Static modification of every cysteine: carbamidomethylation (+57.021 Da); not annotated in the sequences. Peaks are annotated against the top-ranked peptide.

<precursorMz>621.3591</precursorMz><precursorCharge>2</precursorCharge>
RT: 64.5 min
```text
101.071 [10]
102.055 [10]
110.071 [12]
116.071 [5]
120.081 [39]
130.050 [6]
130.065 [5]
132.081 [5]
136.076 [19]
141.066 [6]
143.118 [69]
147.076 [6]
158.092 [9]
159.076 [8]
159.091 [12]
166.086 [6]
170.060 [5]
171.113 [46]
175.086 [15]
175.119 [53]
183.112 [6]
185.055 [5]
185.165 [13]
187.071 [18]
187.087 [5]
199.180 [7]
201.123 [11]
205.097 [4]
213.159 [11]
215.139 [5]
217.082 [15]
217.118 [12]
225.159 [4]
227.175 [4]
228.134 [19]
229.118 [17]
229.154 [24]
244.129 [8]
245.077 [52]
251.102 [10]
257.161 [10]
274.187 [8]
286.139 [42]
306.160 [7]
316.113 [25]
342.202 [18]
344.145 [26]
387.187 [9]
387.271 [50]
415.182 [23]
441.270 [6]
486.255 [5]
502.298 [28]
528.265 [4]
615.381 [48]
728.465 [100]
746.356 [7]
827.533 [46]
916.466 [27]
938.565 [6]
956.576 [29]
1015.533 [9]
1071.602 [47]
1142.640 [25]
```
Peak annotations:
102.055: E immonium
143.118: a2
158.092: y1-NH3
159.076: int(AD-CO)
171.113: b2
175.119: y1
185.165: int(VL-CO)
187.071: int(AD)
199.180: int(LL-CO)
201.123: int(EV-CO)
213.159: int(VL)
217.082: int(DE-CO)
227.175: int(LL)
229.118: int(EV)
245.077: int(DE)
257.161: y2-NH3
274.187: y2
286.139: b3
316.113: int(ADE)
342.202: int(EVL)
344.145: int(DEV)
387.187: a4
387.271: y3
415.182: b4
441.270: int(VLLD)
502.298: y4
615.381: y5
728.465: y6
827.533: y7
938.565: y8-H2O
956.576: y8
1071.602: y9
1142.640: y10
Peptide matches:
1) VADEVLLDLVR (prob. 99%)
Theoretical neutral mass: 1240.7027 Da
Explained intensity: 74%
Backbone bonds with an ion: 10 of 10

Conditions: Species: Synechococcus elongatus PCC 7942 = FACHB-805. Sample conditions: strain: PCC 7942; material: isolated thylakoid membranes; genotype: wild type; medium: BG11; treatment: growth light (40 µmol photons m-2 s-1); time: 14 days. The peptides result from digestion with trypsin. Instrument | Q Exactive.